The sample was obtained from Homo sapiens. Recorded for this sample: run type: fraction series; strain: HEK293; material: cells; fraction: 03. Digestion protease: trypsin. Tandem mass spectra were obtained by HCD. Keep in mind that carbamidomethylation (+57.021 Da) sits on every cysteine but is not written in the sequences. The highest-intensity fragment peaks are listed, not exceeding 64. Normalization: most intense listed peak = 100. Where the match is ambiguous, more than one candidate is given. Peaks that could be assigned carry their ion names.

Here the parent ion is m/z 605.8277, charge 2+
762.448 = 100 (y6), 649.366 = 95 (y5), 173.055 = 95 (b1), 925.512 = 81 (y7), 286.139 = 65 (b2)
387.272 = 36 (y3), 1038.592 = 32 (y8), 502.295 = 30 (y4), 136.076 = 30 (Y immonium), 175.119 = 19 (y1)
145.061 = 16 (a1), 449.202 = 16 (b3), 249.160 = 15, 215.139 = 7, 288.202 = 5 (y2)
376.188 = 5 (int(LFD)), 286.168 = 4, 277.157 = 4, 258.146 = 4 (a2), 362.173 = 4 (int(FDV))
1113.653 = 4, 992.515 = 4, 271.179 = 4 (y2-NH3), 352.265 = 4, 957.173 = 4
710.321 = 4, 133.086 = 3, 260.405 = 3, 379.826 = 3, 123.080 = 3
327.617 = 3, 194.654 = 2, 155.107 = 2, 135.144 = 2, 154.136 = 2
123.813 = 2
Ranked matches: {"[Carbamyl]-ELYLFDVLR": "secure"}
Modifications: carbamylation on the N-terminus
Formula: C57H87N13O16
Monoisotopic mass: 1209.6394 Da
Explained intensity: 90%
Bond coverage: 8 of 8
Precursor neutral mass: 1209.641 Da
Residues the ladder does not order: none